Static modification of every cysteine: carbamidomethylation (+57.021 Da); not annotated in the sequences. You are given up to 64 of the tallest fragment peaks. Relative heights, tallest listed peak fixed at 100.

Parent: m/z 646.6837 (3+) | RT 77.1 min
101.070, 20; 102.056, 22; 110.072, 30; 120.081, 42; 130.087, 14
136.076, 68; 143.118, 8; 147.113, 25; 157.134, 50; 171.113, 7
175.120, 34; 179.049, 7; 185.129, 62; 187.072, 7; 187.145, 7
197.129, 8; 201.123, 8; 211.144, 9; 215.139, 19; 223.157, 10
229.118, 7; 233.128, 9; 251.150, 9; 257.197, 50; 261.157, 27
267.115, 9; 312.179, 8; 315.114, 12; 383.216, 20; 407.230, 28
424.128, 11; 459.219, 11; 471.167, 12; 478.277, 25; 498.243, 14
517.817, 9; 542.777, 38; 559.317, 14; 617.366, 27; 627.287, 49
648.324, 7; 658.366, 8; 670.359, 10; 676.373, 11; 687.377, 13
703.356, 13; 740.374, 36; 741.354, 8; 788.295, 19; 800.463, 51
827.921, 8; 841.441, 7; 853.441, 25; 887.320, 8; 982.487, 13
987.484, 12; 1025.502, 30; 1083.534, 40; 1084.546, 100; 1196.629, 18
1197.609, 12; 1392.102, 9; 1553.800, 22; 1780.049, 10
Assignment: LAVTTQQLTELIEDAHR - 99%
Mods: none | Monoisotopic mass: 1937.0218 Da | Share of listed intensity explained: 30% | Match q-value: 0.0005 | Protein: Uncharacterized protein, isoform D (CG14538, A0A0S0WNI0) | Organism: Drosophila melanogaster
Peak assignments: imm(Q) at 101.070; imm(E) at 102.056; imm(H) at 110.072; a2 at 157.134; y1 at 175.120; b2 at 185.129; y2 at 312.179; y3 at 383.216; internal-TTQQ at 459.219; y4 at 498.243; y5 at 627.287; y6 at 740.374; y14^2 at 827.921; y10 at 1196.629; y13 at 1553.800
Further peaks fit a co-eluting peptide: HINLPTYGEIIQNAINK [z=3] - y1 at 147.113; b2 at 251.150; y2 at 261.157; b4 at 478.277; y5 at 559.317; y6 at 687.377; y7 at 800.463; b9 at 1025.502

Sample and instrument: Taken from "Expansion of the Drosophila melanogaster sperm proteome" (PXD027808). The sample material stems from Drosophila melanogaster. Conditions of this sample: strain: w1118; material: sperm from seminal vesicles; time: 7 days old; medium: cornmeal medium. The digest was prepared with trypsin. Data were collected on Q Exactive.